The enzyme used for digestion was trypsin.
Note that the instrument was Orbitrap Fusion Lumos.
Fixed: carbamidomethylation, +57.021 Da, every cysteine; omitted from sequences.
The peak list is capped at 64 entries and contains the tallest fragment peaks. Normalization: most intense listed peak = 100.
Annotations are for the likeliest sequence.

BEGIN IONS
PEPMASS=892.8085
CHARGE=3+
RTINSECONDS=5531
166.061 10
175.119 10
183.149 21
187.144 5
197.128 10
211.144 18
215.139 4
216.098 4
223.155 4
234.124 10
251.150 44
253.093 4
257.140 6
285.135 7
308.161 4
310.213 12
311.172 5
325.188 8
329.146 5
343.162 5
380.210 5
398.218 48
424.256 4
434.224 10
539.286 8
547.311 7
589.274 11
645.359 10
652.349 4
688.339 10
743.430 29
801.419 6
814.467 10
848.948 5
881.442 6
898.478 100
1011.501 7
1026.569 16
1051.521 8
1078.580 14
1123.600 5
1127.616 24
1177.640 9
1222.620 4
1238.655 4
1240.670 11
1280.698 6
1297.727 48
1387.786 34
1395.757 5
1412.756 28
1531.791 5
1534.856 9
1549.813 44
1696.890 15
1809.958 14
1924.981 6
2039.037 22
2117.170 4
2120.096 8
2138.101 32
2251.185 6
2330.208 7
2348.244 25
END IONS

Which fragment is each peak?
{"175.119": "y1", "183.149": "int PI-CO", "187.144": "a2", "197.128": "b2-H2O", "211.144": "int PI", "215.139": "b2", "216.098": "int TN", "253.093": "int HD", "257.140": "int FH-CO", "285.135": "int FH", "310.213": "int PIV", "311.172": "b3-H2O", "325.188": "int NPI", "329.146": "int VND", "343.162": "int NDL", "424.256": "int NPIV", "539.286": "int PIVND", "589.274": "y5", "688.339": "y6", "801.419": "y7", "848.948": "y15(2+)", "881.442": "y8-NH3", "898.478": "y8", "1011.501": "y18-NH3(2+)", "1026.569": "y9", "1127.616": "b10", "1222.620": "y22-H2O(2+)", "1280.698": "y12-NH3", "1297.727": "y12", "1412.756": "y13", "1531.791": "b14-H2O", "1549.813": "b14", "1696.890": "y15", "1809.958": "y16", "1924.981": "y17", "2039.037": "y18", "2120.096": "y19-H2O", "2138.101": "y19", "2251.185": "y20", "2330.208": "y21-H2O", "2348.244": "y21"}

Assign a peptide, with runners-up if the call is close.
1. ITNPIVNDLFHDGLTKPLVNNADR, probability 0.99
Another precursor seems to contribute: IHFPLVTYAPVISAEK (2+, m/z 893.00): b2 251.150, b3 398.218, y4 434.224, y5 547.311, y7 743.430, y8 814.467, y10 1078.580, y13 1387.786, y14 1534.856